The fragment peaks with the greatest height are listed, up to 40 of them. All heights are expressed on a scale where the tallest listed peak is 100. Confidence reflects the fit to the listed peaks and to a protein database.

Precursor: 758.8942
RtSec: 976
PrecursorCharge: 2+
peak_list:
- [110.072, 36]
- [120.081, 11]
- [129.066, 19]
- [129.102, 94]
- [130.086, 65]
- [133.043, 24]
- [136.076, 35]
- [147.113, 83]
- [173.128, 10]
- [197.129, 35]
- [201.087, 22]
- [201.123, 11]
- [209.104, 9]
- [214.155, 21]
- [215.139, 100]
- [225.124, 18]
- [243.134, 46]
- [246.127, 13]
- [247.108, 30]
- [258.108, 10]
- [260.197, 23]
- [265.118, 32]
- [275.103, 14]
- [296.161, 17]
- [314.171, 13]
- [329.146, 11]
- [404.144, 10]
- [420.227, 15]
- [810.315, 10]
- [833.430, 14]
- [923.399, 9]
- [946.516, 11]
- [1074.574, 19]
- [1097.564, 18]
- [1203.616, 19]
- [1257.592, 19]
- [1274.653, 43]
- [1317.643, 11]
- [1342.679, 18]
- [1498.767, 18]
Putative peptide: ELAEQIRQEC(+57.02)IK - confident, 99%
Modifications: carbamidomethylation on C10 | Protein match: RNA helicase (PF3D7_1445900, Q8IL13) | Protein's organism: Plasmodium falciparum | Order taken from the database: E1-L2, R7-E9
Matched peaks:
  129.102 y1-H2O
  130.086 y1-NH3
  133.043 imm C(cam)
  147.113 y1
  201.087 int(AE)
  215.139 a2
  225.124 b2-H2O
  243.134 b2
  258.108 int(EQ)
  260.197 y2
  296.161 b3-H2O
  314.171 b3
  329.146 int(AEQ)
  420.227 y3
  833.430 y6
  946.516 y7
  1074.574 y8
  1097.564 b9
  1203.616 y9
  1257.592 b10
  1274.653 y10

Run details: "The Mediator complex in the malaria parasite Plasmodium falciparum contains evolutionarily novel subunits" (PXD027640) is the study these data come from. The analysed material came from Plasmodium falciparum 3D7. The digestion used trypsin. Tandem mass spectra were obtained on Q Exactive.